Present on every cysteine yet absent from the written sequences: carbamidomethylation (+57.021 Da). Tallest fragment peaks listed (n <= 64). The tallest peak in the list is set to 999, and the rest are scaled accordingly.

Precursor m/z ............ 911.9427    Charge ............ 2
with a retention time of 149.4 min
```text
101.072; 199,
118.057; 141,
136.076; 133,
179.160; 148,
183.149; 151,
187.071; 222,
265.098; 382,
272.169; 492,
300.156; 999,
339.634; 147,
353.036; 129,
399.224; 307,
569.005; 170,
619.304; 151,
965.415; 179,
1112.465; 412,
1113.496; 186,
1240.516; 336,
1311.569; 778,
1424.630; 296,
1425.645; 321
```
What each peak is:
- 101.072: imm(Q)
- 187.071: b2
- 300.156: b3
- 399.224: b4
- 965.415: y8
- 1112.465: y9
- 1240.516: y10
- 1311.569: y11
- 1424.630: y12
- 1425.645: y12+i
Potential peptides: {"GELVIAQFSSDNSWNR": "fairly confident, 90%"}
Chemical formula: C79H119N23O27; Mass error: +3.4 ppm; Backbone bonds with an ion: 7 of 15; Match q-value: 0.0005; Species: Physcomitrium patens; Precursor neutral mass: 1821.871 Da; Order not shown by the fragments: G1-E2, S9-R16

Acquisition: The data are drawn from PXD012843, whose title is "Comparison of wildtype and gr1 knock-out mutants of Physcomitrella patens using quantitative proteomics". Origin (species): Physcomitrium patens. Recorded for this sample: material: protonema; treatment: high light; time: 1 h; mixed genotypes: wild type background (plastid roGFP2 sensor line) and gr1 knockout. Digested with trypsin. Data were collected with HCD fragmentation on Q Exactive.